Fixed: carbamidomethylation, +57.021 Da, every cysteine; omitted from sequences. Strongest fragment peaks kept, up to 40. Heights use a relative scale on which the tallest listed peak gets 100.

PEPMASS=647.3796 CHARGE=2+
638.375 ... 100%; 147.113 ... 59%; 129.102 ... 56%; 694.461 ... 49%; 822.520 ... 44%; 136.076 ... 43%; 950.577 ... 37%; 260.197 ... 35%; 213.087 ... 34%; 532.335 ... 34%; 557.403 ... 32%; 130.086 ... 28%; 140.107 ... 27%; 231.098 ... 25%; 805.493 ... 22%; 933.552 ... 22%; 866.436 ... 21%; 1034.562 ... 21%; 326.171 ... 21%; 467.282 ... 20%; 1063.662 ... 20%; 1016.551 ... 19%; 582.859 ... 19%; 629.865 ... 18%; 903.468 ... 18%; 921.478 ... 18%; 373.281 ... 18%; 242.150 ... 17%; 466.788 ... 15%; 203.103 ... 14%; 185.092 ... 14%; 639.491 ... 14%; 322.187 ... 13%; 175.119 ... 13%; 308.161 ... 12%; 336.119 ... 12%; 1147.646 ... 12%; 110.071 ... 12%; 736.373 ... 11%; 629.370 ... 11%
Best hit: ETLQQHK[+56.0262]LLK
P(correct): 0.90
Calculated monoisotopic mass: 1292.7452 Da
Bond coverage: 9 of 9
Precursor neutral mass: 1292.745 Da
Residues the ladder does not order: none
Ion assignments: {"imm. H": 110.07, "y1-H2O+": 129.10, "y1-NH3+": 130.09, "y1+": 147.11, "a2+": 203.10, "b2-H2O+": 213.09, "b2+": 231.10, "int(LQ)": 242.15, "y2+": 260.20, "int(HK[+56.0262])": 322.19, "b3-H2O+": 326.17, "y3+": 373.28, "y7-NH3++": 467.28, "y8++": 532.34, "y4+": 557.40, "y9++": 582.86, "p-H2O++": 638.38, "y5+": 694.46, "y6-NH3+": 805.49, "y6+": 822.52, "b7-H2O+": 903.47, "b7+": 921.48, "y7-NH3+": 933.55, "y7+": 950.58, "b8-H2O+": 1016.55, "b8+": 1034.56, "y8+": 1063.66, "b9+": 1147.65}

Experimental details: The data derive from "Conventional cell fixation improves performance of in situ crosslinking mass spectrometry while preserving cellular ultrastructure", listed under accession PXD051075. The study's record names Escherichia coli and Homo sapiens. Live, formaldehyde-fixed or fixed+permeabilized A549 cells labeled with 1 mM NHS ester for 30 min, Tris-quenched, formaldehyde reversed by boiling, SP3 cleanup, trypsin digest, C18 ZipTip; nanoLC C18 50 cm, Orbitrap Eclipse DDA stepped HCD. Sample details: strain: A549; material: cells; treatment: no fixation; dose: 1 mM labeling reagent; time: 30 min labeling; medium: Ham's F-12K with 10% FBS. The proteins had been digested by trypsin. MS instrument: Orbitrap Eclipse | fragmentation: HCD.